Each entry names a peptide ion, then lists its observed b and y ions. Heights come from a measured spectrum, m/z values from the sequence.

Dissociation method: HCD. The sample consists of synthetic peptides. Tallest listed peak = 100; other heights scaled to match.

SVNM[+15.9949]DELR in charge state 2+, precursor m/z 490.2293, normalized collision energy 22
175.119 5 y1
187.108 38 b2
288.203 5 y2
301.151 5 b3
397.179 100 y6++
417.246 3 y3
446.713 7 y7++
448.186 3 b4
532.273 10 y4
679.308 9 y5
793.351 71 y6

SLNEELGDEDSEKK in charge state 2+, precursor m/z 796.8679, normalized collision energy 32
147.113 7 y1
201.123 30 b2
275.208 18 y2
315.166 18 b3
404.250 4 y3
444.209 15 b4
491.282 19 y4
510.746 2 y9++
573.251 13 b5
575.267 3 y10++
606.309 9 y5
639.788 3 y11++
686.336 3 b6
696.810 26 y12++
735.352 22 y6
753.352 5 y13++
850.379 12 y7
907.400 100 y8
1020.484 67 y9
1149.527 40 y10
1278.570 23 y11
1392.613 24 y12

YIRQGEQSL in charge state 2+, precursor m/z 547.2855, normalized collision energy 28
132.102 28 y1
219.134 71 y2
277.155 13 b2
347.193 4 y3
374.193 9 b6++
433.256 20 b3
438.222 20 b7++
481.738 25 b8++
561.314 8 b4
618.336 8 b5
661.315 3 y6
747.378 76 b6
817.416 65 y7
875.437 100 b7
930.500 9 y8
962.469 30 b8

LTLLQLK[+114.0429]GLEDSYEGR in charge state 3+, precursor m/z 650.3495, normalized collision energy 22
215.139 33 b2
232.140 6 y2
328.223 11 b3
361.183 6 y3
428.178 5 y7++
441.307 10 b4
462.797 5 b7++
484.720 2 y8++
513.230 16 y9++
524.246 12 y4
547.850 5 b9++
569.366 12 b5
611.278 15 y5
612.372 10 b10++
634.299 31 y10++
669.885 5 b11++
682.450 9 b6
690.841 30 y11++
713.401 3 b12++
726.305 33 y6
754.871 35 y12++
811.413 63 y13++
855.348 32 y7
859.454 6 b14++
867.955 100 y14++
918.479 30 y15++
924.588 10 b7
968.432 4 y8
981.609 4 b8
1025.453 20 y9
1094.693 4 b9
1267.591 2 y10

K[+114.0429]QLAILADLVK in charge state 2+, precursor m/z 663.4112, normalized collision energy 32
147.113 29 y1
246.181 21 y2
359.265 20 y3
371.204 39 b2
391.250 4 b6++
426.769 3 b7++
474.292 16 y4
484.288 56 b3
540.824 1 b9++
545.329 23 y5
555.325 18 b4
658.413 43 y6
668.409 24 b5
771.497 32 y7
781.493 9 b6
842.535 62 y8
852.530 4 b7
955.619 100 y9
967.557 20 b8
1080.641 11 b9
1083.677 18 y10
1179.710 4 b10

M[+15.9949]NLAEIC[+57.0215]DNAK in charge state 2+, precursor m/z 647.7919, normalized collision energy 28
147.113 4 y1
218.150 4 y2
262.086 59 b2
332.193 7 y3
375.170 59 b3
446.207 11 b4
447.220 11 y4
517.253 1 y9++
575.249 7 b5
607.250 33 y5
688.333 2 b6
720.334 36 y6
849.377 52 y7
920.414 100 y8
1033.498 28 y9
1147.541 7 y10

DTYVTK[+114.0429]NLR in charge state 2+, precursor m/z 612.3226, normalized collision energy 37
175.119 17 y1
217.082 15 b2
288.203 4 y2
373.219 5 y5++
380.145 6 b3
402.246 13 y3
479.214 1 b4
644.384 23 y4
745.432 100 y5
844.500 62 y6
1007.563 24 y7

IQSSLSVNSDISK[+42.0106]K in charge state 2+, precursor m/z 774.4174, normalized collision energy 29
147.113 5 y1
242.150 56 b2
317.218 8 y2
329.182 13 b3
404.250 27 y3
416.214 8 b4
517.334 12 y4
529.298 4 b5
632.361 7 y5
715.398 1 b7
717.875 3 y13++
719.393 12 y6
833.436 45 y7
932.505 26 y8
1019.537 73 y9
1132.621 17 y10
1219.653 24 y11
1306.685 100 y12

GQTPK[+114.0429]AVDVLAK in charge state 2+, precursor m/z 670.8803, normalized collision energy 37
147.113 52 y1
186.087 100 b2
218.150 59 y2
287.135 22 b3
331.234 21 y3
430.302 25 y4
479.290 5 y8++
527.816 82 y9++
545.329 16 y5
578.340 9 y10++
626.326 10 b5
644.398 18 y6
715.435 45 y7
957.573 18 y8
1054.625 48 y9
1155.673 5 y10

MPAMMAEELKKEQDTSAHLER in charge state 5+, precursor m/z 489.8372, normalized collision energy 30
175.119 23 y1
209.126 2 y3++
229.101 7 b2
277.656 32 y4++
300.138 46 b3
304.162 17 y2
313.174 13 y5++
356.690 10 y6++
407.214 47 y7++
417.246 48 y3
431.178 24 b4
438.553 8 y11+++
464.728 8 y8++
481.251 26 y12+++
518.946 30 y13+++
528.757 3 y9++
554.305 38 y4
561.960 24 y14+++
562.219 6 b5
593.278 12 y10++
604.974 20 y15+++
625.342 23 y5
628.653 87 y16+++
633.256 6 b6
657.326 48 y11++
672.334 100 y17+++
712.374 31 y6
716.014 51 y18+++
721.373 27 y12++
739.693 39 y19+++
762.298 3 b7
777.915 16 y13++
813.421 24 y7
842.437 19 y14++
906.958 21 y15++
928.448 13 y8
942.477 35 y16++
1007.997 16 y17++
1056.507 7 y9
1185.549 9 y10
1313.644 3 y11

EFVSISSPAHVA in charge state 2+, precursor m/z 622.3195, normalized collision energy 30
189.123 2 y2
277.118 87 b2
326.182 22 y3
376.187 16 b3
391.214 2 y8++
397.219 1 y4
463.219 12 b4
484.264 2 y10++
494.272 48 y5
576.303 2 b5
581.304 31 y6
668.336 100 y7
781.420 31 y8
868.452 99 y9
967.521 31 y10

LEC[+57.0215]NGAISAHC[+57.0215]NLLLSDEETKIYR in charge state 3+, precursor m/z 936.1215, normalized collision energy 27
175.119 19 y1
243.134 42 b2
338.182 12 y2
403.165 23 b3
469.751 12 y7++
627.322 15 y10++
645.266 15 b6
680.409 15 y5
720.822 23 b13++
758.350 12 b7
877.443 23 y14++
938.494 12 y7
945.973 23 y15++
981.491 23 y16++
1025.007 100 y17++
1053.521 23 y8
1081.549 31 y18++
1114.502 8 b20++
1140.553 77 y9
1145.578 58 y20++
1202.600 46 y21++
1253.637 50 y10
1282.615 50 y22++
1347.136 12 y23++
1366.721 19 y11

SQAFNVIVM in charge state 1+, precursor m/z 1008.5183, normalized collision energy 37
216.098 100 b2
249.127 2 y2
287.135 87 b3
434.203 13 b4
548.246 10 b5
647.315 22 b6
760.399 1 b7